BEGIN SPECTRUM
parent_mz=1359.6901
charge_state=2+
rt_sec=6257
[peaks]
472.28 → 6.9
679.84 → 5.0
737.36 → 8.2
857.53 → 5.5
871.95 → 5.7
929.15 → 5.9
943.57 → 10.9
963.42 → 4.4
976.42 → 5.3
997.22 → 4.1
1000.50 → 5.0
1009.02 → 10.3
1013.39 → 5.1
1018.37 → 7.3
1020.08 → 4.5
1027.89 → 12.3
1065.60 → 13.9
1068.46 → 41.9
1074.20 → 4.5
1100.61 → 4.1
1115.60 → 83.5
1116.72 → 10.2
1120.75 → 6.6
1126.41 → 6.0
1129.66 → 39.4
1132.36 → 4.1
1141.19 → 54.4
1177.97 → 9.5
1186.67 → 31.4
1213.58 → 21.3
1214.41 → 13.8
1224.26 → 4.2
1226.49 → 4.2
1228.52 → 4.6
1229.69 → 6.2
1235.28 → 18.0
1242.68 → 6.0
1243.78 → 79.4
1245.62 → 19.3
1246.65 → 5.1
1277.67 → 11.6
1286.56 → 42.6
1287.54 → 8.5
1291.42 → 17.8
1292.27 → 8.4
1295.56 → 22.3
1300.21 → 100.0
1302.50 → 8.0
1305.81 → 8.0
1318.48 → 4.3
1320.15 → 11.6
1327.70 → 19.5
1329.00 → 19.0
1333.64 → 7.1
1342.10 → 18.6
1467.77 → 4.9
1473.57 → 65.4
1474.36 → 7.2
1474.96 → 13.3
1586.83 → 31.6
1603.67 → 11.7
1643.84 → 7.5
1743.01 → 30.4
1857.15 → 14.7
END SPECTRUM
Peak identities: 976.42 (y8) | 1132.36 (y10 +GV) | 1245.62 (y11 +L) | 1603.67 (y14 +QDD) | 472.28 (b2 +(+229.16)-LE) | 943.57 (b5 +GGK(+229.16)) | 1000.50 (b6 +G) | 1115.60 (b7 +D) | 1243.78 (b8 +Q) | 1473.57 (b10 +DD) | 737.36 (b10(2+)) | 1586.83 (b11 +L) | 1643.84 (b12 +G) | 1743.01 (b13 +V) | 871.95 (b13(2+)) | 1857.15 (b14 +N) | 929.15 (b14(2+)) | 1009.02 (b15(2+) +C(+57.02)) | 1065.60 (b16(2+) +L) | 1129.66 (b17(2+) +Q) | 1186.67 (b18(2+) +N) | 1300.21 (b20(2+) +NL) | 1228.52 (y11-NH3) | 1226.49 (b8-NH3) | 1116.72 (b7 iso1) | 1246.65 (y11 iso1)
Peptide call: (+229.16)-LEGGK(+229.16)GDQDDLGVNC(+57.02)LQNNLT (very high)
Modifications: a TMT 6/10/11-plex tag on the N-terminus, a TMT 6/10/11-plex tag on K5 and carbamidomethylation on C15; Theoretical neutral mass: 2717.3696 Da; Intensity explained: 56%; Cleavages seen: 15 of 20; Source protein: Chondroitin sulfate proteoglycan 5 (Cspg5, Q71M36); Location: 546-566; Organism: Mus musculus; Precursor neutral mass: 2717.366 Da

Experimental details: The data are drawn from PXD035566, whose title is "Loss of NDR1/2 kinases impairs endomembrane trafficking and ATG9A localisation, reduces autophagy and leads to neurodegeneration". The sample was obtained from Mus musculus. Sample conditions: strain: C57BL/6J background; material: hippocampus; time: postnatal day 20; extract: total proteome (phospho-enrichment flow-through), high-pH reversed-phase fraction; tmt mix: 5 control and 5 Ndr1/2 double knockout hippocampi; fraction: high-pH fraction 4. Digest: trypsin. Note that the data were acquired on Orbitrap Eclipse with CID fragmentation. Expect fragment mass errors of up to 0.5 m/z.